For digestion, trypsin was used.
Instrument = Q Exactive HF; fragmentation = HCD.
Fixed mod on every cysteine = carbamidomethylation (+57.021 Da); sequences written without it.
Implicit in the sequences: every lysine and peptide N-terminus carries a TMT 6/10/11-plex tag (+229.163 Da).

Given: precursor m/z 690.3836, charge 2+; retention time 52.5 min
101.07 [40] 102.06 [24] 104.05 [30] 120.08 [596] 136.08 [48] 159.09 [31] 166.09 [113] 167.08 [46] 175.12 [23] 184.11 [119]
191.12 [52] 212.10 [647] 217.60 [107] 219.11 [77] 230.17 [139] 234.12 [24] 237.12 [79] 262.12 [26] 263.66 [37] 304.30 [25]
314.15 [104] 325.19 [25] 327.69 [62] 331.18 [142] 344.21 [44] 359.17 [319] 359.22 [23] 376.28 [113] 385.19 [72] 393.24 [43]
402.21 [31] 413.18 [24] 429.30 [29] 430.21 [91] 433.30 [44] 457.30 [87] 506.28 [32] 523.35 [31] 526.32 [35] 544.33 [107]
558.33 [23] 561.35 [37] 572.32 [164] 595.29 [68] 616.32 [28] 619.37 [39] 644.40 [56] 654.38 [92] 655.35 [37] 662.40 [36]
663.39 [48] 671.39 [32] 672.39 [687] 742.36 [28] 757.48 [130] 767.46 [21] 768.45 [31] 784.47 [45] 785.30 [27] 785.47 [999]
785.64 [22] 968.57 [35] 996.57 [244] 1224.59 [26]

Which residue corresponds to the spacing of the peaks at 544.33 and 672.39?
For a gap of 128.06, the match is glutamine (Q), with residue mass 128.06.

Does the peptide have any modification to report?
No, none.

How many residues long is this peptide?
10 residues.

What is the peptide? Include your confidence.
1. NLSQLPNFAF [99%]

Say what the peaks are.
m/z 101.07: imm(Q)
m/z 120.08: imm(F)
m/z 166.09: y1
m/z 184.11: int(PN-28)
m/z 212.10: int(PN)
m/z 219.11: y2-18
m/z 230.17: intact tag
m/z 234.12: int(NF-28)
m/z 237.12: y2
m/z 262.12: int(NF)
m/z 325.19: int(LPN)
m/z 344.21: b1
m/z 359.17: int(PNF)
m/z 429.30: a2
m/z 430.21: int(PNFA)
m/z 457.30: b2
m/z 526.32: b3-18
m/z 544.33: b3
m/z 595.29: y5
m/z 654.38: b4-18
m/z 672.39: b4
m/z 757.48: a5
m/z 767.46: b5-18
m/z 768.45: b5-17
m/z 785.47: b5
m/z 968.57: a7
m/z 996.57: b7

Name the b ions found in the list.
b1, b2, b3, b4, b5 and b7.

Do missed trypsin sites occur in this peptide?
Zero missed sites.

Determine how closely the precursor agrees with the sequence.
Theoretical m/z 690.3797; mass error +5.7 ppm.

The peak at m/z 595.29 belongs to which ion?
That's y5 at m/z 595.29, in other words the last 5 residues (PNFAF), charge 1+.